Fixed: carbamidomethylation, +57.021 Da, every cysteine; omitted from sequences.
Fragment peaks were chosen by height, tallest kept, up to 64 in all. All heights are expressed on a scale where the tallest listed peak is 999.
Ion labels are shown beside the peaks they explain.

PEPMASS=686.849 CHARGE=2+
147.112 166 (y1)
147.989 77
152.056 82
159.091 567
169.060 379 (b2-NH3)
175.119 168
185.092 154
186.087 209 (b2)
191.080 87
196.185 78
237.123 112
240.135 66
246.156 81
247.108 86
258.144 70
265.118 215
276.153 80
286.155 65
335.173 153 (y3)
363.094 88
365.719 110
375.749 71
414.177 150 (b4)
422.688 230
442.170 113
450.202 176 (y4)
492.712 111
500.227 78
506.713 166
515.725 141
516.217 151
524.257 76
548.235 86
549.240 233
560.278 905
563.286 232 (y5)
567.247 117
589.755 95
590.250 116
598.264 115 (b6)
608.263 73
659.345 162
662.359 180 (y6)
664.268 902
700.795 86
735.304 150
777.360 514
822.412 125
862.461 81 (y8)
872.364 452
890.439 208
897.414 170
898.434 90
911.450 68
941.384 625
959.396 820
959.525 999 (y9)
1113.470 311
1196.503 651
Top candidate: GQNNPSLVIDGMK (0.99)
Explained intensity: 22%
Bonds covered: 9 of 12
Stretches of unproven order: G1-Q2, G11-M12

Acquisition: The origin of the sample is Caenorhabditis elegans. Conditions of this sample: material: whole worm lysate, RNA bait pulldown; time: gravid adult; medium: NGM plates with E. coli HB101. Protease used: trypsin. Measured on Q Exactive. Note that fragments of known charge are reported as if singly charged.